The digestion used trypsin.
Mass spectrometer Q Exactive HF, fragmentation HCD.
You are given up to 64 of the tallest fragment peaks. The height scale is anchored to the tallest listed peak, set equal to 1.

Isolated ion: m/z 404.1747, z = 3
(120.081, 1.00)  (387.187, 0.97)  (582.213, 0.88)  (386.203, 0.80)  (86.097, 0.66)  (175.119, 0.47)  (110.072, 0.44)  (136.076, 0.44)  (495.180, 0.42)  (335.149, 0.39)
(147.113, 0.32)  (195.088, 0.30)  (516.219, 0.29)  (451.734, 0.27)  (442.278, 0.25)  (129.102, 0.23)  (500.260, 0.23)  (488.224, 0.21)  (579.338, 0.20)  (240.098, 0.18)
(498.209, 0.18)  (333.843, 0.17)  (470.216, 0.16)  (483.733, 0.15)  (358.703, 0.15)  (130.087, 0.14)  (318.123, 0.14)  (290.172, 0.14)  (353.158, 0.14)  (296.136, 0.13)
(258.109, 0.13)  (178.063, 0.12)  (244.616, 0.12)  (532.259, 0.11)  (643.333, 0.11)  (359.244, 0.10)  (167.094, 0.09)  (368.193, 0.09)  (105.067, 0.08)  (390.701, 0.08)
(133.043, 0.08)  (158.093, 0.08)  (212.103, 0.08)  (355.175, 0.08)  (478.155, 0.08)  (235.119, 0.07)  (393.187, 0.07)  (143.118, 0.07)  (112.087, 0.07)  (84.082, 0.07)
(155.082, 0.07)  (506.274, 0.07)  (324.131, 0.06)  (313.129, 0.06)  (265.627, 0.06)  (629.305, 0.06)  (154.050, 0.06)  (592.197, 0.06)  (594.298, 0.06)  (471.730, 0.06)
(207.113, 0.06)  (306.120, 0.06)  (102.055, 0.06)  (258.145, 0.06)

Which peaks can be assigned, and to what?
{"imm(L/I)": 86.097, "imm(H)": 110.072, "imm(R-NH3)": 112.087, "imm(C(cam))": 133.043, "imm(Y)": 136.076, "y1-NH3": 158.093, "a2": 167.094, "y1": 175.119, "b2": 195.088, "b3": 296.136, "y2-NH3": 318.123, "y2": 335.149, "b4": 353.158, "y3-NH3": 478.155, "a5": 488.224, "y3": 495.180, "b5-H2O": 498.209, "b5": 516.219, "y4": 582.213, "b6": 629.305}

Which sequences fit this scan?
GHTGYLSC[+57.0215]C[+57.0215]R
Assignment confidence: 0.99
Close rivals: none

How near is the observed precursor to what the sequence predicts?
Theoretical m/z 404.1746; mass error +0.3 ppm.

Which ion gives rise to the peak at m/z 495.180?
You are looking at y3 at m/z 495.180, which corresponds to the last 3 residues (CCR), charge 1+.

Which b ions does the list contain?
b2, b3, b4, b5 and b6.

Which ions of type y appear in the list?
y1, y2, y3 and y4.